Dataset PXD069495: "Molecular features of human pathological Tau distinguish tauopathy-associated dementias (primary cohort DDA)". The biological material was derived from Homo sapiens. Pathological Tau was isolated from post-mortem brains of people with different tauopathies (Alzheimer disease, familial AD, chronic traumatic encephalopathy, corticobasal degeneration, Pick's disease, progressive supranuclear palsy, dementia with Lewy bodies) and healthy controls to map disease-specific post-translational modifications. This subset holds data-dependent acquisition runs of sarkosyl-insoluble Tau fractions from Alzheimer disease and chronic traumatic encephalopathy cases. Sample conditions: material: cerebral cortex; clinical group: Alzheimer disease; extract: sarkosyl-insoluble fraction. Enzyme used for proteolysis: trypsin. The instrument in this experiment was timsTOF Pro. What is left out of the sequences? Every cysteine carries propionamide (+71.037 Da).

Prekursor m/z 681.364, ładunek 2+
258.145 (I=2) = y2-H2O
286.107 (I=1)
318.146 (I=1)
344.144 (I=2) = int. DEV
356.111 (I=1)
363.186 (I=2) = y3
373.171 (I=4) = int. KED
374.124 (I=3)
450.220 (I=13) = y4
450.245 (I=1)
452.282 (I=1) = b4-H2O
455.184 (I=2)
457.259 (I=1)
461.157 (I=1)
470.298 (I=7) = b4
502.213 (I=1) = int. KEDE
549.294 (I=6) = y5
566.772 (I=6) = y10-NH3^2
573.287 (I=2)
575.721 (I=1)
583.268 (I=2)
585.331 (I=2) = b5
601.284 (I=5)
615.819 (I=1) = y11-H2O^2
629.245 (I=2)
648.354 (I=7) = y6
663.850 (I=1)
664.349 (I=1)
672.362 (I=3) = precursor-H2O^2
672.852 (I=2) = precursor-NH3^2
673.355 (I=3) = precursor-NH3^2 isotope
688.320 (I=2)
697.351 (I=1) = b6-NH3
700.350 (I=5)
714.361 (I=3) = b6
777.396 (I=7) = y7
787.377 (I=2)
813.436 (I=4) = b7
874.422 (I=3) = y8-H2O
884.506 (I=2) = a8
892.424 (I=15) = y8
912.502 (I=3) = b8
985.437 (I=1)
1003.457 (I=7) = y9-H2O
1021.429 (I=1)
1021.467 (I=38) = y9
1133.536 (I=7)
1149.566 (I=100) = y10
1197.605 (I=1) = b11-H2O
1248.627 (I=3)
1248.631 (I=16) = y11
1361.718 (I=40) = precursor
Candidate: LVKEDEVVSSEK (confident)
Modifications: none
Chemical formula: C58H100N14O23
Theoretical neutral mass: 1360.7086 Da
Share of listed intensity explained: 86%
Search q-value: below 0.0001
Protein: Reticulon-4 (RTN4, Q9NQC3)
Measured neutral mass: 1360.713 Da
Order not fixed by the main ion series: S10-K12